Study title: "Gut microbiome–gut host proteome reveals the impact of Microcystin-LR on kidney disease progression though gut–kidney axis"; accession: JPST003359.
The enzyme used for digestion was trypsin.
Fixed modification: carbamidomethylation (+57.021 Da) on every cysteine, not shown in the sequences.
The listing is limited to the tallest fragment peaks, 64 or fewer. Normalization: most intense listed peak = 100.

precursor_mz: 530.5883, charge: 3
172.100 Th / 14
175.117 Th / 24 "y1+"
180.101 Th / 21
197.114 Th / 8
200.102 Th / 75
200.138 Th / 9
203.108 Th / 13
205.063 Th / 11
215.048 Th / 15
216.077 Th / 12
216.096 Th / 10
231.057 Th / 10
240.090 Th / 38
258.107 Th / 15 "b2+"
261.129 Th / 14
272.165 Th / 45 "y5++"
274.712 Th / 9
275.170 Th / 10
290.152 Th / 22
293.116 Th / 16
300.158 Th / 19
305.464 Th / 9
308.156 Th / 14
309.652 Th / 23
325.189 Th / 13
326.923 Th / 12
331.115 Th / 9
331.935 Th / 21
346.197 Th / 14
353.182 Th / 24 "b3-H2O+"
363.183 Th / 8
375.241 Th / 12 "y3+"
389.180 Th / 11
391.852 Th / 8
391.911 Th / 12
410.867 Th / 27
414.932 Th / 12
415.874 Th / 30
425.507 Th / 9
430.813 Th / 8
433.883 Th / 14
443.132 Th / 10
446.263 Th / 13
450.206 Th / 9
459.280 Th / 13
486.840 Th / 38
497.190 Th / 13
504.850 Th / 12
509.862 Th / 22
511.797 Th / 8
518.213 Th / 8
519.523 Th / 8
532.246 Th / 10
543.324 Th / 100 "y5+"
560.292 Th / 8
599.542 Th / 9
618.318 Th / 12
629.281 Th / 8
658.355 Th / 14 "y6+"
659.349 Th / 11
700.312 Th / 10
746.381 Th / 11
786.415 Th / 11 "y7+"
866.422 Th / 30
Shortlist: {"EQLM[Oxidation]QASQDPAVTR": "strong, 90%"}
Calculated monoisotopic mass: 1588.7515 Da
Error: -5.3 ppm
Bond coverage: 6 of 13
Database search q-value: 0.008
Measured neutral mass: 1588.743 Da